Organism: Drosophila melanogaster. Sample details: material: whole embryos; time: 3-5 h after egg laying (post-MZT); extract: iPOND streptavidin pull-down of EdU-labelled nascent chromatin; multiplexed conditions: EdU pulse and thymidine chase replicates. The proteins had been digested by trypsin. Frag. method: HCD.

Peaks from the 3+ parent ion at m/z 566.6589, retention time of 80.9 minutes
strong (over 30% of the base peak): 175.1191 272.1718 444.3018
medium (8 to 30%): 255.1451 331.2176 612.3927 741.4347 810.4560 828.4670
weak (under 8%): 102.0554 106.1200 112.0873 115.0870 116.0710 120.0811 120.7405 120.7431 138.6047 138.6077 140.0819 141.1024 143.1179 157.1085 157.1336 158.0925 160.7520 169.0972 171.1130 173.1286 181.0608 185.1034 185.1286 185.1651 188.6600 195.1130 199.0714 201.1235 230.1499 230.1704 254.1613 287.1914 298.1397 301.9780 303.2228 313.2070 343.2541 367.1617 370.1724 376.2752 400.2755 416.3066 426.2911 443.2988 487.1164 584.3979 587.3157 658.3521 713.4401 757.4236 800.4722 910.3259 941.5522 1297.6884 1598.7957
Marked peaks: 175.1191: y1; 272.1718: y2; 587.3157: y5; 658.3521: y6; 757.4236: y7; 331.2176: b1; 444.3018: b2; 612.3927: b4; 741.4347: b5; 828.4670: b6; 941.5522: b7; 157.1085: y1-18; 158.0925: y1-17; 254.1613: y2-18; 255.1451: y2-17; 370.1724: y3-17; 426.2911: b2-18; 810.4560: b6-18; 303.2228: a1; 416.3066: a2; 584.3979: a4; 713.4401: a5; 800.4722: a6; 141.1024: PA-28 internal; 143.1179: VA-28 internal; 157.1336: AL-28 internal; 169.0972: PA internal; 171.1130: VA internal; 173.1286: SL-28 internal; 185.1286: AL internal; 201.1235: SL internal; 298.1397: PAE internal; 102.0554: Imm-E; 112.0873: Imm-R-17; 230.1704: whole tag
Rank 1: [TMT6plex]-TIPAESLVALSDPR
ID confidence: near certain
PTMs: a TMT 6/10/11-plex tag on the N-terminus | Chemical formula: C72[13C]4H129N18[15N]O24 | Monoisotopic mass: 1696.9562 Da | Mass error: -0.8 ppm | Explained intensity: 86% | Cleavages seen: 10 of 13 | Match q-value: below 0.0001 | Order not fixed by the main ion series: P3-A4, L10-D12